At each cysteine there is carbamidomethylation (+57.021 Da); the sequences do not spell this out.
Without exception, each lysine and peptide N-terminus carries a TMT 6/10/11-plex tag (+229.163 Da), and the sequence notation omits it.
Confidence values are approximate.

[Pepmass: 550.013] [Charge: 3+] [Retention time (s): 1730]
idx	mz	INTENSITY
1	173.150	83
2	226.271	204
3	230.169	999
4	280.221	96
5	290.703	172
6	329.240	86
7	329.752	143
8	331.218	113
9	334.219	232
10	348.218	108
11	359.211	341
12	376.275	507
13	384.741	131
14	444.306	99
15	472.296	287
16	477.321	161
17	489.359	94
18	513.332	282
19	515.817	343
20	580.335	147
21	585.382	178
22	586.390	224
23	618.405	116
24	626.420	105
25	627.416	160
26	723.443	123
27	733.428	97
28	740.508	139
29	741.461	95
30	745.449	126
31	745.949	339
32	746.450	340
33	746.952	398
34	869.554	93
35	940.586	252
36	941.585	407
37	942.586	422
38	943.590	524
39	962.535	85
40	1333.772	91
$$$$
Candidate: KVTQDELK
Match probability: 0.99
Other contenders: none
Formula: C65[13C]12H133N14[15N]3O21
Monoisotopic mass: 1647.0176 Da
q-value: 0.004
From protein: Nucleolin (NCL, P19338)
Protein's organism: Homo sapiens
Peptide ends: one end was not made by the enzyme
Peak labels: whole tag (230.169), y1 (376.275), y2 (489.359), b5^2+ (515.817), b6^2+ (580.335), y3 (618.405), y4 (733.428), y6 (962.535)

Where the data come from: This one is from Homo sapiens. Sample conditions: strain: SaOS-2; material: osteosarcoma cells; tmt mix: MST4 overexpression and empty vector control, three replicates each. Protease for the digest: trypsin. Precursors were fragmented using HCD; instrument: Orbitrap Fusion.